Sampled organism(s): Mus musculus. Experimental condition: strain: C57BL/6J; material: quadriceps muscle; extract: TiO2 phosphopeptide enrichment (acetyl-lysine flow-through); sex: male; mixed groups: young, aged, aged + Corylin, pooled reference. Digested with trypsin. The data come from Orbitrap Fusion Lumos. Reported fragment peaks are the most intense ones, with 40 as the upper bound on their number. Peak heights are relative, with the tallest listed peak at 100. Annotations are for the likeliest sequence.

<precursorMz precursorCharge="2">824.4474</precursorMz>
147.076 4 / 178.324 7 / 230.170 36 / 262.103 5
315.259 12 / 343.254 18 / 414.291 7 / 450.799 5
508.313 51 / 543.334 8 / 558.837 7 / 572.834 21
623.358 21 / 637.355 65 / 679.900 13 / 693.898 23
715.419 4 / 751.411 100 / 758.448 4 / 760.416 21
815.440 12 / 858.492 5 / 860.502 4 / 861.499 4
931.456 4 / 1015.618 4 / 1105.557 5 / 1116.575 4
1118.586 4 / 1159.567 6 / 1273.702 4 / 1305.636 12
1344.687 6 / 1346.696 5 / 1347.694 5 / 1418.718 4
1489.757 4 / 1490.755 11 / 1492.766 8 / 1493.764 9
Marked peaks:
147.076 y1+
230.170 tag ion
262.103 y2+
315.259 a1+
343.254 b1+
414.291 b2+
508.313 b5++
543.334 b3+
572.834 b6++
637.355 b7++
693.898 b8++
751.411 b9++
815.440 precursor-H2O++
1015.618 b5+
1105.557 y7+
1273.702 b7+
1305.636 y9+
Likeliest peptide: (tmt)-IAEK(tmt)DEEIDQ (prob. 0.99)
Molecular formula: C65[13C]8H120N14[15N]2O26 | Precursor error: +2.0 ppm | Explained intensity: 70% | Bond coverage: 8 of 9 | Specificity: one end was not made by the enzyme | Residues whose order the peaks leave open: K4-D5